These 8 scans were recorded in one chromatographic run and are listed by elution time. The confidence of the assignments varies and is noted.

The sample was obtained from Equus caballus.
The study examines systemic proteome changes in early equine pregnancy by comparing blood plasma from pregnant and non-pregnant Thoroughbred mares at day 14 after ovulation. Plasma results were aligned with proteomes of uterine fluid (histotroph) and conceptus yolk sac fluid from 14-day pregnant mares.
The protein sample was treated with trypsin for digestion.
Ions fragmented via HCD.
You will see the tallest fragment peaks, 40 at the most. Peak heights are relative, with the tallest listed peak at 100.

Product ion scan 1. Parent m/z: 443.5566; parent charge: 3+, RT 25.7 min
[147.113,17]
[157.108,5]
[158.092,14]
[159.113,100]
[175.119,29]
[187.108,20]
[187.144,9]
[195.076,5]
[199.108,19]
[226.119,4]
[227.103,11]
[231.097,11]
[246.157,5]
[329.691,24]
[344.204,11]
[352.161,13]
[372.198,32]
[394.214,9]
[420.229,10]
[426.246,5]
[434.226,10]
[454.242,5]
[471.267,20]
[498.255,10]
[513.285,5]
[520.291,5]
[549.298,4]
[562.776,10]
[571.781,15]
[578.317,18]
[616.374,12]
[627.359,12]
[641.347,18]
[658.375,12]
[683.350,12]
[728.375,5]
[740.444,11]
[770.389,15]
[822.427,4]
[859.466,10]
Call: SVEEPEGAAGRAR (prob. 0.90)
Chemical formula: C53H89N19O21; Precursor error: -0.1 ppm
Peak assignments: y1 +R 175.119 | y2 +A 246.157 | y7 658.375 | y7^2+ 329.691 | y8^2+ +E 394.214 | y11^2+ +EEP 571.781 | b2 +SV 187.108 | y1-H2O 157.108 | y1-NH3 158.092 | y5-NH3 513.285 | y7-NH3 641.347 | y8-NH3 770.389 | y9-NH3^2+ 434.226 | y10-H2O^2+ 498.255 | y11-H2O^2+ 562.776 | a2 159.113 | int. EP-CO 199.108 | int. EP 227.103

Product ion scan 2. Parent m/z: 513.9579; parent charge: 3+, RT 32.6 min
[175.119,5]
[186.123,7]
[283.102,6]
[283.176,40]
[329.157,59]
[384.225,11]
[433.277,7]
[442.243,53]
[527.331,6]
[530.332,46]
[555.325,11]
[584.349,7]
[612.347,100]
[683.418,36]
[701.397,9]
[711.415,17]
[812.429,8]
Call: RGDIIGVQGNPGKTK (prob. 0.99)
Chemical formula: C65H114N22O21; Precursor error: -0.7 ppm
Peak assignments: y4 433.277 | y5 +P 530.332 | y7 +GN 701.397 | b3 +RGD 329.157 | b4 +I 442.243 | b5 +I 555.325 | b6 +G 612.347 | b7 +V 711.415 | y8-NH3 812.429 | a5 527.331 | a6 584.349 | a7 683.418 | int. GK 186.123 | int. PGK 283.176 | int. PGKT 384.225

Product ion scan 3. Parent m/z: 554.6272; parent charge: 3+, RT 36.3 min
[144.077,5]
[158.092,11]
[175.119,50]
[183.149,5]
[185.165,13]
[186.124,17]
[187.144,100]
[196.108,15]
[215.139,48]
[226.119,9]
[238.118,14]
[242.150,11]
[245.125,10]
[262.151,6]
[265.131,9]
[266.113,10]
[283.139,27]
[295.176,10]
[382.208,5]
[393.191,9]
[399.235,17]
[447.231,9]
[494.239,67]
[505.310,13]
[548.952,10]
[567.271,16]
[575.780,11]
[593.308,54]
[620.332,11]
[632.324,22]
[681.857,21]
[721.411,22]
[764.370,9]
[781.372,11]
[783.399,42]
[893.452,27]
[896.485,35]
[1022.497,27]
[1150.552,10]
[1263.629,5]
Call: NGKVLQEGDKVTMSR (prob. 0.99)
Chemical formula: C68H120N22O24S; Precursor error: +1.9 ppm
Peak assignments: y1 +R 175.119 | y2 +S 262.151 | y3 +M 393.191 | y4 +T 494.239 | y5 +V 593.308 | y6 +K 721.411 | y8 +GD 893.452 | y8^2+ 447.231 | y9 +E 1022.497 | y10 +Q 1150.552 | y10^2+ 575.780 | y11 +L 1263.629 | y11^2+ 632.324 | y12^2+ +V 681.857 | b4 399.235 | y1-NH3 158.092 | y2-NH3 245.125 | y10-NH3^2+ 567.271 | b3-NH3 283.139 | b4-NH3 382.208 | a2 144.077 | prec-NH3^3+ 548.952 | int. GK 186.124 | int. LQ 242.150

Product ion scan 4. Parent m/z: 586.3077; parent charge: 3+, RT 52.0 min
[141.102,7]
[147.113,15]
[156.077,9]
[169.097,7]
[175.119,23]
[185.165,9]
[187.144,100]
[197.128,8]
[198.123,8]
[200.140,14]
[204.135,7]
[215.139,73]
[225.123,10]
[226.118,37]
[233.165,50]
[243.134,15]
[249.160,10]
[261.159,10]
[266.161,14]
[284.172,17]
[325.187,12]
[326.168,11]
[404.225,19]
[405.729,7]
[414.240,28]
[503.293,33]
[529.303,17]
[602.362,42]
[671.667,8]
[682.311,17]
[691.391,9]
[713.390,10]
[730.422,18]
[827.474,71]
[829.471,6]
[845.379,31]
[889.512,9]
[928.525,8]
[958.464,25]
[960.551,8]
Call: FIAKDTDM(+15.99)KFFIHK (prob. 0.90)
Chemical formula: C83H125N19O21S; Precursor error: -0.3 ppm
Peak assignments: y1 +K 147.113 | y2 +H 284.172 | y5 +FFI 691.391 | b2 +FI 261.159 | y2-H2O 266.161 | a2 233.165
Likely also present: ELTPQVVSAAR [z=2] - y1 175.119 | b2 243.134 | y4 404.225 | y5 503.293 | y6 602.362 | y7 730.422 | y8 827.474 | y9 928.525

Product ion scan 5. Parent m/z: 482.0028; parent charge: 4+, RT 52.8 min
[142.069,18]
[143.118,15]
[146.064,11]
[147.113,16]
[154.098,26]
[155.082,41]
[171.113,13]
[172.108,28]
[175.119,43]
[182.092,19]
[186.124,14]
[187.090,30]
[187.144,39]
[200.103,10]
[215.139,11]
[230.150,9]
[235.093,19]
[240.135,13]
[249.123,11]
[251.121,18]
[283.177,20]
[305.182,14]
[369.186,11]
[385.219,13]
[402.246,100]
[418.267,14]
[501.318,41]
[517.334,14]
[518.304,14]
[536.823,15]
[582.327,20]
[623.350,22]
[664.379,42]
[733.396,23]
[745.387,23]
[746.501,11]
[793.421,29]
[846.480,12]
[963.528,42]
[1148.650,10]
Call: MMFEKGEPTQTKVLGTK (prob. 0.90)
Chemical formula: C84H141N21O26S2; Precursor error: +1.2 ppm
Peak assignments: y1 +K 147.113 | y3 +GT 305.182 | y4 +L 418.267 | y5 +V 517.334 | y10^2+ 536.823 | y2-H2O 230.150 | a2 235.093

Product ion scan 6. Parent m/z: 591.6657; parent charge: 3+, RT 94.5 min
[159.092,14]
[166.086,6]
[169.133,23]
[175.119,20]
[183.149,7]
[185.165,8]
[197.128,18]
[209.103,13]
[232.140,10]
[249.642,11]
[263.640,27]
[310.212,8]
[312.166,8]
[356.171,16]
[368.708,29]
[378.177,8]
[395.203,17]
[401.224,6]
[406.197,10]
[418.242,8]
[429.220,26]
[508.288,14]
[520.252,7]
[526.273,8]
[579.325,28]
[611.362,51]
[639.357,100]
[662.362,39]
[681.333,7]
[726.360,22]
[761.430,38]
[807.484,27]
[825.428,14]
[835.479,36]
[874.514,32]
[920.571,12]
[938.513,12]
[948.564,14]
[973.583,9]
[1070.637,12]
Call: NTLNPVWQAFKISVR (prob. 0.60)
Peak assignments: y1 +R 175.119 | y8 948.564 | b6 639.357 | b7 +W 825.428 | W immonium 159.092

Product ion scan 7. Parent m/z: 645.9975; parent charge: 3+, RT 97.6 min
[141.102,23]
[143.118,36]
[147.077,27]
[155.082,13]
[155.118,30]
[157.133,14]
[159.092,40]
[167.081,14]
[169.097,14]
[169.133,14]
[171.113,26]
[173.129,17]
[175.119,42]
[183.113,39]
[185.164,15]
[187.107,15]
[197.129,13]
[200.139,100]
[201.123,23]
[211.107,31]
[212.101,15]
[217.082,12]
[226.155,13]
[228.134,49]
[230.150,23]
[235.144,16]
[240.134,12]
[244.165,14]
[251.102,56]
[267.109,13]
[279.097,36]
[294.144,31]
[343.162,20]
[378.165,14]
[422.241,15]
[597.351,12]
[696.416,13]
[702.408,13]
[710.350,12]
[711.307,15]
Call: NLDYVATSIHEAVTKFQ (prob. 0.90)
Chemical formula: C87H134N22O28; Precursor error: -1.6 ppm
Peak assignments: y1 +Q 147.077 | y2 +F 294.144 | y3 +K 422.241 | b2 +NL 228.134 | b3 +D 343.162 | b2-NH3 211.107 | a2 200.139 | int. DYV 378.165

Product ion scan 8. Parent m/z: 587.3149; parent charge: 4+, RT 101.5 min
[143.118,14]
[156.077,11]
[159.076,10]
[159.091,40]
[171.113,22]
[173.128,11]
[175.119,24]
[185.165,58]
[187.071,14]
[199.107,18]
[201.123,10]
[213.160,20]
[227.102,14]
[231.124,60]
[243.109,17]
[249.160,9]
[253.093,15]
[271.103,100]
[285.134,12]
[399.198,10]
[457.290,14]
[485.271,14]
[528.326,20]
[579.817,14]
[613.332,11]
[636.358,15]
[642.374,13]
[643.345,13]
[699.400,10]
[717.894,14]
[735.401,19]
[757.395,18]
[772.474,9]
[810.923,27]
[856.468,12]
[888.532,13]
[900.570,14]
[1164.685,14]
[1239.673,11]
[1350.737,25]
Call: LVGSQAGLGEYLFERLTLKHD (prob. 0.90)
Chemical formula: C106H168N28O32; Precursor error: -3.2 ppm
Peak assignments: y2 +HD 271.103 | y3 +K 399.198 | y9^2+ 579.817 | y10^2+ +L 636.358 | y11^2+ +Y 717.894 | b2 +LV 213.160 | b5 +GSQ 485.271 | b7 +AG 613.332 | b15^2+ 810.923 | y2-H2O 253.093 | a2 185.165